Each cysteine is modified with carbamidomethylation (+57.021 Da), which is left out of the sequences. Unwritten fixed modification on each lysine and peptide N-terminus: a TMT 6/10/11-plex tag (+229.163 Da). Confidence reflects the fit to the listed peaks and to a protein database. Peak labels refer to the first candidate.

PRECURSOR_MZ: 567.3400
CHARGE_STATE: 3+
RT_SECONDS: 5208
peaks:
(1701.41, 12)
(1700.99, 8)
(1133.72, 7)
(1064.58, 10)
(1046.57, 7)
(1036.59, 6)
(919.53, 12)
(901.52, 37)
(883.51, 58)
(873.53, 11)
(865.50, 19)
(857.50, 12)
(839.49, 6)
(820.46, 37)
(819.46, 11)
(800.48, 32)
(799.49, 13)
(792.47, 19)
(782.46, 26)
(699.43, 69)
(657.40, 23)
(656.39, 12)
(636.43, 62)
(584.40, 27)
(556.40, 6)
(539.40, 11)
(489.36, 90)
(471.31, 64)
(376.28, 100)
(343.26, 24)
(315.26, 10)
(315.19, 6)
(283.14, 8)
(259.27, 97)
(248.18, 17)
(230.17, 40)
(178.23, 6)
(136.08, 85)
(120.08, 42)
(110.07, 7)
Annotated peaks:
376.28	y1 +K
489.36	y2 +L
636.43	y3 +F
799.49	y4 +Y
343.26	b1 +I
471.31	b2 +Q
584.40	b3 +L
699.43	b4 +D
800.48	b5 +T
901.52	b6 +T
1064.58	b7 +Y
782.46	b5-H2O
883.51	b6-H2O
1046.57	b7-H2O
315.26	a1
556.40	a3
873.53	a6
1036.59	a7
120.08	immonium F
136.08	immonium Y
230.17	intact tag
Match: IQLDTTYFLK [99%]
Intensity explained: 71%
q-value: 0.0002
Source protein: Probable inactive metalloprotease YmfF (ymfF, O31764)
Position in protein: 411-420
Species: Bacillus subtilis
Observed mass: 1698.998 Da

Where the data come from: The sample derives from Bacillus subtilis PY79. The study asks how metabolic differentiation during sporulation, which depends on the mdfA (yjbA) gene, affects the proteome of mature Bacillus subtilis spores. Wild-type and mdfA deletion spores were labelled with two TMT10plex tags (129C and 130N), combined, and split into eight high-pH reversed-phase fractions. The sample: strain: PY79; material: mature spores; extract: high pH reversed-phase peptide fraction; fraction: 7. Protease for the digest: trypsin. Instrument: Orbitrap Fusion.